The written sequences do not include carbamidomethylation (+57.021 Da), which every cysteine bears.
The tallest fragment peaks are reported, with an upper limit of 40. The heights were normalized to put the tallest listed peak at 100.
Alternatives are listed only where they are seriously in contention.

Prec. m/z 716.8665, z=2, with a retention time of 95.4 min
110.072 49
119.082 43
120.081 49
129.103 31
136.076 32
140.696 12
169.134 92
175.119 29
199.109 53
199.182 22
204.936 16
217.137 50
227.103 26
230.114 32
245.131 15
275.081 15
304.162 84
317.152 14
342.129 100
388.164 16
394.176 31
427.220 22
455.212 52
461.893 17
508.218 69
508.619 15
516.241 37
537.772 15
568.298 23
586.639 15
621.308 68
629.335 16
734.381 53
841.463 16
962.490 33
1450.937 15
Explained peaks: 394.176 y3 | 508.218 y4 | 621.308 y5 | 734.381 y6 | 962.490 y8 | 245.131 b2 | 129.103 y1-H2O | 217.137 a2 | 342.129 internal-PED | 388.164 internal-INC | 455.212 internal-PEDI | 568.298 internal-PEDII
Likeliest peptide: IMPEDIIINCSK - 0.99
Mass error: +5.8 ppm | Intensity explained: 42% | Bond coverage: 6 of 11 | Taxon: Homo sapiens | Measured neutral mass: 1431.718 Da | Order not fixed by the main ion series: I1-M2, P3-E4, D5-I6, C10-K12

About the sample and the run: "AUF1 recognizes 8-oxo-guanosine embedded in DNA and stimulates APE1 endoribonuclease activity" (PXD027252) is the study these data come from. This one is from Homo sapiens. The sample: treatment: bait: dsDNA with 8-oxo-riboG. Proteolysis was carried out with trypsin. Instrument used: Q Exactive. Fragmentation used: HCD.